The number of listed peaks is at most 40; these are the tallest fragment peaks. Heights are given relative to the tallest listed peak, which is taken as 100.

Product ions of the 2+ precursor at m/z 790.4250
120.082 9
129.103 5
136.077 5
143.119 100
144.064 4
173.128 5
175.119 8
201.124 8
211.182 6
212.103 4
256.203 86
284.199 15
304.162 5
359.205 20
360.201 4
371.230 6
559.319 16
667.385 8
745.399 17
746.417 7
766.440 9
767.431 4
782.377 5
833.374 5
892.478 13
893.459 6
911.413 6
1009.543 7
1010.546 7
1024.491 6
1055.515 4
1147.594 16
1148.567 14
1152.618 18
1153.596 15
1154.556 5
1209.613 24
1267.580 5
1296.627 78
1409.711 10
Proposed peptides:
  [Carbamidomethyl]-LLSGPYFWSLPSR - moderate
Marked peaks:
- immonium F, 120.082
- immonium Y, 136.077
- a1, 143.119
- int(LS-CO), 173.128
- y1, 175.119
- int(LS), 201.124
- a2, 256.203
- b2, 284.199
- y3, 359.205
- b3, 371.230
- y5, 559.319
- y6, 745.399
- y7, 892.478
- y8, 1055.515
- y10, 1209.613
- y11, 1296.627
- y12, 1409.711

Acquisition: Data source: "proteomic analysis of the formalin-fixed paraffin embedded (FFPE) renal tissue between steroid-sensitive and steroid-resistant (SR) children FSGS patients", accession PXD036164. Derived from Homo sapiens. Sample conditions: material: kidney biopsy, formalin-fixed paraffin-embedded; clinical group: focal segmental glomerulosclerosis (children). Proteins were cut into peptides with trypsin. Instrument: Q Exactive HF, HCD.